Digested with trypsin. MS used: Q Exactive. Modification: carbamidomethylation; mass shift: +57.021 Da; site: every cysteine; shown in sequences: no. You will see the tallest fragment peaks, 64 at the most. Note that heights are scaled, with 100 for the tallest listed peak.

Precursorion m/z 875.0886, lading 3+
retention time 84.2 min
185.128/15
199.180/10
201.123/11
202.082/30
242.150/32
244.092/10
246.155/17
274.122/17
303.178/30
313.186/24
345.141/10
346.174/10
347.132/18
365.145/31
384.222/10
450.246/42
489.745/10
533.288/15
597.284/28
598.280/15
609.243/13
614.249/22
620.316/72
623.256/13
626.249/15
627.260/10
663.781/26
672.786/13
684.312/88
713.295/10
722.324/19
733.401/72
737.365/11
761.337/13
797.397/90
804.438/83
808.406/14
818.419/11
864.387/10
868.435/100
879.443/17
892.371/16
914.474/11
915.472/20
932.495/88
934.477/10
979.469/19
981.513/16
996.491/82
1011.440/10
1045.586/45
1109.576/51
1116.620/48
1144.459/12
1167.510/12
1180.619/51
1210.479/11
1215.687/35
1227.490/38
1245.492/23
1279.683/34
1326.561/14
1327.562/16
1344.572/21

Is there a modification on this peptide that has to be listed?
Yes, oxidation on M21.

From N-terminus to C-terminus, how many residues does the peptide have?
25 amino acid residues.

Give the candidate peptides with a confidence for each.
NSYGGFSSTQDTVVALQALSM[Oxidation]FGAR, very strong

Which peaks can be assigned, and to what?
AL internal 185.128, TV internal 201.123, b2+ 202.082, LQ internal 242.150, QD internal 244.092, y2+ 246.155, y3+ 303.178, ALQ internal 313.186, TQD internal 345.141, b3-H2O+ 347.132, b3+ 365.145, ALQA internal 384.222, y4+ 450.246, y9-H2O++ 489.745, y5+ 597.284, y6-CH4SO+ 620.316, b6+ 626.249, y6+ 684.312, b7+ 713.295, y7-CH4SO+ 733.401, y7+ 797.397, y8-CH4SO+ 804.438, y8+ 868.435, y9-CH4SO+ 932.495, y9-NH3+ 979.469, y9+ 996.491, y10+ 1109.576, y11-CH4SO+ 1116.620, b11+ 1144.459, y11+ 1180.619, y12-CH4SO+ 1215.687, b12-H2O+ 1227.490, b12+ 1245.492, y12+ 1279.683, b13-H2O+ 1326.561, b13-H2O+ M+1 1327.562, b13+ 1344.572